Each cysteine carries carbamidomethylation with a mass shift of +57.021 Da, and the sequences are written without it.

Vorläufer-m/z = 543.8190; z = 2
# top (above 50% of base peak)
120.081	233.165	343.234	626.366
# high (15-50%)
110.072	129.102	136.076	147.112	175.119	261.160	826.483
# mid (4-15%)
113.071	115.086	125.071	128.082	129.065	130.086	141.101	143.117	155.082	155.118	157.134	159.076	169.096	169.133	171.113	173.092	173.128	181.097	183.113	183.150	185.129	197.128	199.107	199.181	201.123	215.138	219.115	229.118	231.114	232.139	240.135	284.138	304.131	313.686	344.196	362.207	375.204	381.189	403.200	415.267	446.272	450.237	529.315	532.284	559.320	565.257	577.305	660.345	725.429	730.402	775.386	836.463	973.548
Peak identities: [(120.081, "imm. F"), (626.366, "y5"), (343.234, "y3"), (233.165, "a2"), (826.483, "y7"), (129.102, "y1-H2O"), (147.112, "y1"), (261.160, "b2"), (130.086, "y1-NH3"), (725.429, "y6"), (284.138, "internal PW"), (344.196, "b3-H2O"), (173.128, "internal TV-CO"), (973.548, "y8"), (201.123, "internal TV"), (197.128, "internal VP"), (169.133, "internal VP-CO"), (362.207, "b3"), (183.113, "internal TV-H2O"), (529.315, "y4"), (381.189, "internal PWP"), (313.686, "y5²⁺")]
Possible peptides:
1. LFTVPWPVK [high, 99%]
Monoisotopic mass: 1085.6274 Da
Bonds covered: 7 of 8
Precursor neutral mass: 1085.623 Da

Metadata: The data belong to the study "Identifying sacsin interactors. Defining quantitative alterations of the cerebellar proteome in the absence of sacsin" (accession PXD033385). Species listed for the study: Homo sapiens and Mus musculus. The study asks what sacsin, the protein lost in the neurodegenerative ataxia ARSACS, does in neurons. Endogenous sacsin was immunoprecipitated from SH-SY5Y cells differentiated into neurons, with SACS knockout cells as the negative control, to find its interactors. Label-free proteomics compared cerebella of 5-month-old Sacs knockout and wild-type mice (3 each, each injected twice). The sample: strain: C57BL/6; material: cerebellum; genotype: Sacs knockout; extract: whole tissue lysate (8 M urea); method: Orbitrap Exploris 480. Digestion protease: trypsin. MS/MS fragmentation: HCD.